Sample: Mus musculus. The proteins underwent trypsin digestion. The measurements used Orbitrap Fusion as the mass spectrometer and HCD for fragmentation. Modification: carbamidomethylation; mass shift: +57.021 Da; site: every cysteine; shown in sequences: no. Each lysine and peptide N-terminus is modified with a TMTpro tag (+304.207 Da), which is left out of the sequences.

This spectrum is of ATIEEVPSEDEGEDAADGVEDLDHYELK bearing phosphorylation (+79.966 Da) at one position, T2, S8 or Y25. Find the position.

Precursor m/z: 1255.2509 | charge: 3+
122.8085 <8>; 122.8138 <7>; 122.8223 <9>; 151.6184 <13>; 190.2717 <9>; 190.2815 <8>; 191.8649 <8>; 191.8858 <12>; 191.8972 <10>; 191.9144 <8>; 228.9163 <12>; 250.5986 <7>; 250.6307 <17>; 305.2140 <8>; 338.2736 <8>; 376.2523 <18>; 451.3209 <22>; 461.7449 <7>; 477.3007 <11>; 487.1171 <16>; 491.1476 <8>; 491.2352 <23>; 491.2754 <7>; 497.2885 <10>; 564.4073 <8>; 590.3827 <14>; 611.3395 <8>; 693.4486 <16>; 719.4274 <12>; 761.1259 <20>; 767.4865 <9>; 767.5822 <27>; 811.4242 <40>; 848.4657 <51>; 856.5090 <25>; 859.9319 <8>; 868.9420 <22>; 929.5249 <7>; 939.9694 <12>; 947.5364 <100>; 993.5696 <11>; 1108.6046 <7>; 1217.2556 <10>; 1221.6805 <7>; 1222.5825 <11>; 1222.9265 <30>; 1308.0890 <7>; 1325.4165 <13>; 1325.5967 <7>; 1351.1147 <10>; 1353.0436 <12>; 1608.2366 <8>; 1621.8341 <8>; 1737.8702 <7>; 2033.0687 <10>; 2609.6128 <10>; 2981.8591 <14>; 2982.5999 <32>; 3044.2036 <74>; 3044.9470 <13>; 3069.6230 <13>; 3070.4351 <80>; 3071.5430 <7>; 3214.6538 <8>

b3 at 590.3827, b5 at 848.4657 and b6 at 947.5364: consistent with S8, not with T2. Agreement with y11++ at 811.4242, y4 at 856.5090 and y12++ at 868.9420 is found for S8 but not for Y25. The peptide is ATIEEVPS(ph)EDEGEDAADGVEDLDHYELK; the site is S8.

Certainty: 99%
Interpreted peaks: y1 at 451.3209; y2 at 564.4073; y3 at 693.4486; y4 at 856.5090; y5 at 993.5696; y5++ at 497.2885; y6 at 1108.6046; y7 at 1221.6805; y7++ at 611.3395; y11 at 1621.8341; y11++ at 811.4242; y12++ at 868.9420; y14++ at 939.9694; b1 at 376.2523; b2 at 477.3007; b3 at 590.3827; b4 at 719.4274; b5 at 848.4657; b6 at 947.5364; y12-H2O++ at 859.9319; b6-H2O at 929.5249; b27-H3PO4++ at 1608.2366; parent-H3PO4+++ at 1222.5825; intact tag at 305.2140; parent-H3PO4+++ 13C at 1222.9265